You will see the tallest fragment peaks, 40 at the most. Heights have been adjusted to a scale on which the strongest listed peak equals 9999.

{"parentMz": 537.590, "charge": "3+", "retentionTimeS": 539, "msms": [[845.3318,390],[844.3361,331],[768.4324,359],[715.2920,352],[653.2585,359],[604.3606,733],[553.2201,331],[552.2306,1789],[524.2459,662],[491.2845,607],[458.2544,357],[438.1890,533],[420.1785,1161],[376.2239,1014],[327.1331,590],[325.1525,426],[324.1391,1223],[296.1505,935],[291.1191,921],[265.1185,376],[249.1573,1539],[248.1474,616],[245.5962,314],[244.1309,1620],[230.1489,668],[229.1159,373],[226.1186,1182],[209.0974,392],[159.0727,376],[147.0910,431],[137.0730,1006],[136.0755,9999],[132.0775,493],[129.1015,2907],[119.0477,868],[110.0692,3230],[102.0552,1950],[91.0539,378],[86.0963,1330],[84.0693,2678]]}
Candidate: HWNNYEYIDKTK (confidence 0.99)
Molecular formula: C74H103N19O22; Explained intensity: 66%; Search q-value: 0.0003; Neutral mass: 1609.748 Da; Order not shown by the fragments: H1-W2, D9-K12
Peak annotations:
| m/z | ion |
|---|---|
| 136.08 | Imm-Y |
| 110.07 | Imm-H |
| 129.10 | y_1-H2O |
| 102.06 | Imm-E |
| 552.23 | b_4 |
| 244.13 | int DK |
| 86.10 | Imm-L/I |
| 324.14 | b_2 |
| 420.18 | b_3-H2O |
| 296.15 | a_2 |
| 604.36 | y_5 |
| 230.15 | y_2-H2O |
| 491.28 | y_4 |
| 438.19 | b_3 |
| 229.12 | int ID |
| 458.25 | int IDKT |
| 715.29 | b_5 |
| 844.34 | b_6 |

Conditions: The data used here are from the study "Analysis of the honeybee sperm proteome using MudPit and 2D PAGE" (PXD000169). Species of origin: Apis mellifera. Recorded for this sample: material: sperm; time: adult male, 2-3 weeks after emergence; method: MudPIT, strong cation exchange then C18, Agilent QTOF. The peptides result from digestion with trypsin.